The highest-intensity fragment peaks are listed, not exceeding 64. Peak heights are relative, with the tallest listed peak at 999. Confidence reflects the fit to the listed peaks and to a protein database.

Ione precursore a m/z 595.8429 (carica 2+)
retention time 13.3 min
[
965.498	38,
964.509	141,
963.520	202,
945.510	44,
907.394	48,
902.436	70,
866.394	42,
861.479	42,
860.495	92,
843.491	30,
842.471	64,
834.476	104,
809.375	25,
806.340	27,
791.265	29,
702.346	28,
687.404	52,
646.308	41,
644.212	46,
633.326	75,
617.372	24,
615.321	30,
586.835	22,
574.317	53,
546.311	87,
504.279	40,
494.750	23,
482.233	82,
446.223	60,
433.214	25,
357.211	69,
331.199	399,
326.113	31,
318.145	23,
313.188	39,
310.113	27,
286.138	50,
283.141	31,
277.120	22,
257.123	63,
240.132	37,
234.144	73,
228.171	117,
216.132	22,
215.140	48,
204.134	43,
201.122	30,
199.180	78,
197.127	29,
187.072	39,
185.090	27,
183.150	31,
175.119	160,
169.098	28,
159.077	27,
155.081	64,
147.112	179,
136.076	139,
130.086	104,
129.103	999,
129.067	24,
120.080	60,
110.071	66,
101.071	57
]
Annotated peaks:
147.112: y1
234.144: y2
331.199: y3
446.223: y4
574.317: y5
687.404: y6
834.476: y7
963.520: y8
546.311: y9++
228.171: b2
357.211: b3
504.279: b4
617.372: b5
860.495: b7
129.103: y1-H2O
130.086: y1-NH3
216.132: y2-H2O
313.188: y3-H2O
945.510: y8-H2O
842.471: b7-H2O
586.835: precursor-H2O++
120.080: Imm-F
Rank 1: VKEFLKDPSK (prob. 0.99)
Theoretical neutral mass: 1189.6707 Da
Precursor error: +0.5 ppm
Backbone bonds with an ion: 9 of 9
Precursor neutral mass: 1189.671 Da
Order not shown by the fragments: none

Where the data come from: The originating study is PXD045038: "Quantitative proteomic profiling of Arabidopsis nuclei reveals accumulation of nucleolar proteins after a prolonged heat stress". The material is from Arabidopsis thaliana. Sample details: strain: Col-0; material: seedling nuclei; time: 15-day-old seedlings; medium: MS medium with 1% sucrose; extract: nuclear protein extract. The digest was prepared with trypsin. The mass spectrometer used for acquisition was Q Exactive Plus.